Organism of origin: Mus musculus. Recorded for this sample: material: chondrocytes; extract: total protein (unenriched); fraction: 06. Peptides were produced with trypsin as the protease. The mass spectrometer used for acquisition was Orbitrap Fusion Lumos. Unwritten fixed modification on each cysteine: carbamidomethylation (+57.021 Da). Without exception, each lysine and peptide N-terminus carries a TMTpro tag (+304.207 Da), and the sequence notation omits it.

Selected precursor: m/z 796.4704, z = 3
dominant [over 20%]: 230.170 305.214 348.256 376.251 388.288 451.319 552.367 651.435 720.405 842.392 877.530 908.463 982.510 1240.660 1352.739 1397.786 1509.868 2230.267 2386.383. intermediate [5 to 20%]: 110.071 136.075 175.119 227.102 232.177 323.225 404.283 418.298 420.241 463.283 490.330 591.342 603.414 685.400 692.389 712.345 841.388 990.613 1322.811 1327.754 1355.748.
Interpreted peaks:
* 305.214 = intact tag
* 348.256 = a1
* 376.251 = b1
* 451.319 = y1
* 463.283 = b2
* 552.367 = y2
* 591.342 = b3
* 603.414 = GKL internal
* 651.435 = y3
* 692.389 = b4
* 877.530 = y5
* 908.463 = b6
* 990.613 = y6
* 1397.786 = b8
Proposed peptides:
#1 ASQTTDGKLPEVTK, probability 99%
Modifications: only the fixed ones
Chemical formula: C86[13C]21H182N20[15N]6O33
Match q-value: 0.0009
Species: Mus musculus
Cleavage: one end was not made by the enzyme